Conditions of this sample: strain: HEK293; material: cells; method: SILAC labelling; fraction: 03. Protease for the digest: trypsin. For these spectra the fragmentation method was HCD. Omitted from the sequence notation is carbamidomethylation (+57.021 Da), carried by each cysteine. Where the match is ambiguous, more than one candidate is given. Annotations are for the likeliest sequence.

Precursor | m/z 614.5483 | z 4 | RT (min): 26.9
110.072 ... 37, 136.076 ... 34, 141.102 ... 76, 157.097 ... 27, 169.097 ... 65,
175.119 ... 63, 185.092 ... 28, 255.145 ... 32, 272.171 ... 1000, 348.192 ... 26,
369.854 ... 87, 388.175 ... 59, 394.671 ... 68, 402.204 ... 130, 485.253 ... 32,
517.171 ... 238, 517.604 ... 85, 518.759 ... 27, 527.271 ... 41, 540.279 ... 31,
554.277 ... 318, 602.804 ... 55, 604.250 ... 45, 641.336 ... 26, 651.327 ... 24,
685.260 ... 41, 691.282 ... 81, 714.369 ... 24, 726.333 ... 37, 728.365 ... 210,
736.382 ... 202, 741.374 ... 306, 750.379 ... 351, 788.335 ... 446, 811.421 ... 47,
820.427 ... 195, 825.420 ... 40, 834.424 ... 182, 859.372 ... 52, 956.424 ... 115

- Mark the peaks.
  y2+: 272.171
y7+: 788.335
b15++: 750.379
b11++: 554.277
b15-H2O++: 741.374
internal PSGCD: 517.171
b17++: 834.424
b12+++: 402.204
y9+: 956.424
b11+++: 369.854
y6+: 691.282
internal AP-CO: 141.102
y7++: 394.671
internal AP: 169.097
y1+: 175.119
b3+: 388.175
b12++: 602.804
y8+: 859.372
y5+: 604.250
b17-H2O++: 825.420
b7+: 726.333
y2-NH3+: 255.145
internal SP: 185.092
internal SP-CO: 157.097
b10++: 518.759
b13++: 651.327

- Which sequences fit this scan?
  ACRPPGSPGRAPPPTPAPSGCDPR, probability 0.99

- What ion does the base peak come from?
  m/z 272.171 is due to y2+, that is, the last 2 residues (PR), charge 1+.